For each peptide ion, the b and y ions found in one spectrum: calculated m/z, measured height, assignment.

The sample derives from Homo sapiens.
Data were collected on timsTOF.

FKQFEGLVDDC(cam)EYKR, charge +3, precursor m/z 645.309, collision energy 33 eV
404.229 55 b3
595.320 54 y4
680.340 51 b5
692.314 29 y11^2+
755.350 100 y5
765.848 50 y12^2+
829.878 48 y13^2+
985.404 48 y7
1084.473 38 y8
1383.621 48 y11

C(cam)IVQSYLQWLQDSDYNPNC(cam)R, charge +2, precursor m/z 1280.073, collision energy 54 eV
274.122 81 b2
501.249 24 b4
546.245 100 y4
588.281 79 b5
660.288 100 y5
823.352 93 y6
864.428 66 b7
938.378 55 y7
992.487 35 b8
1140.438 77 y9
1178.566 100 b9
1268.496 66 y10
1291.650 46 b10
1419.709 12 b11

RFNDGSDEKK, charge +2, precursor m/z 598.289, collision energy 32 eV
275.208 49 y2
404.250 67 y3
418.220 61 b3
533.247 74 b4
590.268 100 b5
663.331 26 y6
677.300 35 b6
778.358 33 y7
792.327 62 b7
921.370 47 b8
1049.465 15 b9

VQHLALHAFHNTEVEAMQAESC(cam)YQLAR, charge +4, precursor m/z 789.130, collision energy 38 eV
359.240 39 y3
365.193 19 b3
478.277 44 b4
487.299 72 y4
549.314 21 b5
613.285 54 y10^2+
634.836 100 b11^2+
650.362 72 y5
662.398 68 b6
685.360 50 b12^2+
749.881 44 b13^2+
799.415 61 b14^2+
799.457 31 b7
810.393 78 y6
863.937 75 b15^2+
870.494 31 b8
897.425 87 y7
899.455 93 b16^2+
964.975 55 b17^2+
1026.467 45 y8
1029.005 37 b18^2+
1064.523 51 b19^2+
1097.504 49 y9
1225.563 35 y10
1268.665 23 b11